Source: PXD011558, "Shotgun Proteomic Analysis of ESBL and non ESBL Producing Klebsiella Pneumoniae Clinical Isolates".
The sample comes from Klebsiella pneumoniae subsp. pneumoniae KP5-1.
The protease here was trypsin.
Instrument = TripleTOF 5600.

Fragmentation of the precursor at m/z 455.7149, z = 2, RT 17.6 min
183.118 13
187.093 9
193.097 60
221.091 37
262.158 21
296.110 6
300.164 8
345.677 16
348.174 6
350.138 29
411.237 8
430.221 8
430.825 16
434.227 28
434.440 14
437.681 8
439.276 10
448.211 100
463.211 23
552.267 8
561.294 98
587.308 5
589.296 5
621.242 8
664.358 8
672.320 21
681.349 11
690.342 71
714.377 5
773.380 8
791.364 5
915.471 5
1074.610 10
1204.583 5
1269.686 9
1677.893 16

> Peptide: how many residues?
Residue count: 8.

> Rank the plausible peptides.
GYELGESR (prob. 99%)

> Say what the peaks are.
262.158 (y2), 448.211 (y4), 561.294 (y5), 690.342 (y6), 345.677 (y6++), 221.091 (b2), 350.138 (b3), 463.211 (b4), 430.221 (y4-H2O), 672.320 (y6-H2O), 193.097 (a2)

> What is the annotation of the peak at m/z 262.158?
The identity of the m/z 262.158 peak is y2: the last 2 residues (SR), charge 1+.